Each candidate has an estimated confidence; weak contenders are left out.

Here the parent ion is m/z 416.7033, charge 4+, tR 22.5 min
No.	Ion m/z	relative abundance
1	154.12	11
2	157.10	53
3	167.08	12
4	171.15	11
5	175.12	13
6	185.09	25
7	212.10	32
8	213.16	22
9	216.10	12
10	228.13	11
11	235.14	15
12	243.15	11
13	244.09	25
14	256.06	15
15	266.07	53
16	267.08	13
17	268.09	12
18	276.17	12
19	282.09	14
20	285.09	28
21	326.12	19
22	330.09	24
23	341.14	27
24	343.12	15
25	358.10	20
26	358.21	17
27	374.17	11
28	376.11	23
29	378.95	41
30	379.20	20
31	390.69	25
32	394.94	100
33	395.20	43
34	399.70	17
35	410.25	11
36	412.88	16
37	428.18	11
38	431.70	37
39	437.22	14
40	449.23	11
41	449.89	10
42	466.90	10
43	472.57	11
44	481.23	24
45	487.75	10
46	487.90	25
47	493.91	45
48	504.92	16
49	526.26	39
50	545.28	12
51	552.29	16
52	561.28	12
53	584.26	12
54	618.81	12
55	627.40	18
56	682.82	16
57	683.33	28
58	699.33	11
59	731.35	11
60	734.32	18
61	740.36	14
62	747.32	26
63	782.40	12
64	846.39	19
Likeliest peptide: SPNEFKVYM(+15.99)GHGGKP
Match confidence: almost certain, 99%
Other contenders: none close
Calculated mass: 1662.7824 Da
Error: +1.0 ppm
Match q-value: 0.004
From protein: Cytosolic non-specific dipeptidase (CNDP2, Q96KP4)
Identified fragments:
a2 157.10
b2-H2O 167.08
b2 185.09
internal GGK 243.15
internal PNE 341.14
y4 358.21
y14^4 394.94
y14^4 isotope 395.20
y8-CH4SO^2 399.70
y11^3 412.88
b4 428.18
y8^2 431.70
y9-CH4SO^2 449.23
y9^2 481.23
y13^3 493.91
y14^3 526.26
y10^2 545.28
y6 552.29
y11^2 618.81
y7 699.33
y13-H2O^2 731.35
y13^2 740.36

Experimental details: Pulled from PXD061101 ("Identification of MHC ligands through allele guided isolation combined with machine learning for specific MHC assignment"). Biological source: Homo sapiens. Conditions of this sample: strain: LP-1; material: cell line MHC class I immunopeptides; extract: 50% acetonitrile C18 elution. Keep in mind that nobody digested this sample with a protease before measuring it. Instrument = Q Exactive; fragmentation = HCD.